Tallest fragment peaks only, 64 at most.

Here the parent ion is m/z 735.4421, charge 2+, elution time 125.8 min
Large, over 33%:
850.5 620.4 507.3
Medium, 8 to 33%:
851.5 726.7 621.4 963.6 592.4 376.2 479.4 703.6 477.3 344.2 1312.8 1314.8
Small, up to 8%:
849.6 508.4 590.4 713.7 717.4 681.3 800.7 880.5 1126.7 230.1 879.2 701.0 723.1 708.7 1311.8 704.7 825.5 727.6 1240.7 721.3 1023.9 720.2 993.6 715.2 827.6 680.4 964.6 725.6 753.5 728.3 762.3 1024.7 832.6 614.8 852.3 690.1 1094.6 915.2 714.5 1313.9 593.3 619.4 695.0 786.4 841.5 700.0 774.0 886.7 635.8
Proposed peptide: (tmt)-NYIPYLTK(tmt) (0.99)
Modified residues: a TMT 6/10/11-plex tag on the N-terminus and a TMT 6/10/11-plex tag on K8
Molecular formula: C65[13C]8H114N12[15N]2O17
Precursor error: +0.1 ppm
Share of listed intensity explained: 67%
Bonds covered: 7 of 7
From protein: Sterile alpha motif domain-containing protein 9 (SAMD9, Q5K651)
Protein positions: 1252-1259
Organism: Homo sapiens
Order not shown by the fragments: none
Peak assignments:
- 376.2: y1
- 477.3: y2
- 590.4: y3
- 753.5: y4
- 850.5: y5
- 963.6: y6
- 1126.7: y7
- 344.2: b1
- 507.3: b2
- 620.4: b3
- 717.4: b4
- 880.5: b5
- 993.6: b6
- 1094.6: b7
- 832.6: y5-H2O
- 479.4: a2
- 592.4: a3
- 726.7: precursor-H2O^2
- 508.4: b2 13C
- 621.4: b3 13C
- 851.5: y5 13C
- 964.6: y6 13C

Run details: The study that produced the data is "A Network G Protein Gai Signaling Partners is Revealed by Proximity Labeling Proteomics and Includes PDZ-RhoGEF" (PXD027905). The sample under study is from Homo sapiens. Digest: trypsin. Acquisition details: instrument Orbitrap Fusion, fragmentation CID. Low-resolution MS/MS; allow 0.5 m/z on fragment masses.